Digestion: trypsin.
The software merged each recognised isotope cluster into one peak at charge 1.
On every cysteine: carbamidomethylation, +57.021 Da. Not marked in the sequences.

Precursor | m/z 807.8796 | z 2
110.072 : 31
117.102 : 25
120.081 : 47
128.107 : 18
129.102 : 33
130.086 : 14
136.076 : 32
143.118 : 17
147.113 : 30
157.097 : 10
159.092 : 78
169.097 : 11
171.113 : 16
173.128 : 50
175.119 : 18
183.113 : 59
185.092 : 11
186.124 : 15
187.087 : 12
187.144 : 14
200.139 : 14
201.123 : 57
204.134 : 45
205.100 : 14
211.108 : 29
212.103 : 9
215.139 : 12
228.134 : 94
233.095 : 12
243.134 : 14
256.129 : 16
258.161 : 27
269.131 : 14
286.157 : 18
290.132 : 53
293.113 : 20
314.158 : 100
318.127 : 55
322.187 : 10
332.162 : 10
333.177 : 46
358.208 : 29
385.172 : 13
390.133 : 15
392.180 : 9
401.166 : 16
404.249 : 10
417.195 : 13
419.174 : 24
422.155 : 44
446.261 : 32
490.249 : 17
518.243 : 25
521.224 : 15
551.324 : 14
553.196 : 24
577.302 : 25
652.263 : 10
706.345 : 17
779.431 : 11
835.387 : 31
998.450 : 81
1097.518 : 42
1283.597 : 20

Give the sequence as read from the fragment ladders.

In neutral form, the 2+ precursor at m/z 807.8796 has a mass of 1613.745 Da.

y series, reading in from the C-terminus, initial value water plus a proton (19.018):
y1 147.113: +128.095 = K
y2 204.134: +57.021 = G
y3 333.177: +129.043 = E
y4 446.261: +113.084 = L/I
y5 577.302: +131.041 = M
y6 706.345: +129.043 = E
y7 835.387: +129.042 = E
y8 998.450: +163.063 = Y
y9 1097.518: +99.068 = V
y10 1283.597: +186.079 = W
Beyond the last y ion, up to the whole peptide (MH+): 331.15 = a stretch of undetermined residues

For the b series, read from the N-terminus and start from a proton (1.007):
b2 201.123: +200.116 = a gap, perhaps L/I + S, or T + V
b3 332.162: +131.039 = M
b4 518.243: +186.081 = W

From these steps alone: <200.116>MWVYEEMLEGK. I and L are not distinguished.

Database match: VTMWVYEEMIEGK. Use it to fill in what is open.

200.116: VT, 200.116 by calculation
Its calculated mass is 1613.747 Da, and the precursor gives 1613.745.

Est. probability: 0.99
Interpreted peaks: y1-H2O 129.102, y1-NH3 130.086, Y immonium 136.076, y1 147.113, W immonium 159.092, a2 173.128, b2-H2O 183.113, y2-H2O 186.124, b2 201.123, y2 204.134, internal TM-CO 205.100, internal IE-CO 215.139, internal TM 233.095, internal IE 243.134, internal WV-CO 258.161, internal WV 286.157, internal MW-CO 290.132, internal YE 293.113, internal MW 318.127, b3 332.162, y3 333.177, internal EEM 390.133, internal VYE 392.180, internal TMW-H2O 401.166, internal MWV 417.195, internal TMW 419.174, internal YEE 422.155, y4 446.261, a4 490.249, b4 518.243, internal VYEE 521.224, internal YEEM 553.196, y5 577.302, y6 706.345, y7 835.387, y8 998.450, y9 1097.518, y10 1283.597